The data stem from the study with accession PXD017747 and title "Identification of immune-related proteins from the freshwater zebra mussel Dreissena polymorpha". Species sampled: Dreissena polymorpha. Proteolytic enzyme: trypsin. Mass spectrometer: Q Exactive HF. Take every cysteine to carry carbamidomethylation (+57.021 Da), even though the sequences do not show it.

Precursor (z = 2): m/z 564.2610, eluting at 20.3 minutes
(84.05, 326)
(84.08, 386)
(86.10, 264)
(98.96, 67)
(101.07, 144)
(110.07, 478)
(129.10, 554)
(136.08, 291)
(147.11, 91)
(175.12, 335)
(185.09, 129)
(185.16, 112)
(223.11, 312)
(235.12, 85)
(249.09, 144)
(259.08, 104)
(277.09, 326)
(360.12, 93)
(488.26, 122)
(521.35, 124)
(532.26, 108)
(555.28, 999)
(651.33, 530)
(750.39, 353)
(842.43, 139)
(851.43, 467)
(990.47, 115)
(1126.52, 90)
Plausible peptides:
1. M(+15.99)ETVYQQGR (prob. 0.99)
Mods: oxidation on M1 | Chemical formula: C46H74N14O17S | Monoisotopic mass: 1126.5077 Da | Precursor mass error: -0.2 ppm | Matched intensity: 44% | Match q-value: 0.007 | Protein: VWFD domain-containing protein (DPMN_105036, A0A9D4H8U5) | Species: Dreissena polymorpha | Neutral mass: 1126.507 Da
Ion assignments:
  84.05 immonium E-H2O
  101.07 immonium Q
  136.08 immonium Y
  175.12 y1
  249.09 a2
  259.08 b2-H2O
  277.09 b2
  360.12 b3-H2O
  488.26 y4
  651.33 y5
  750.39 y6
  851.43 y7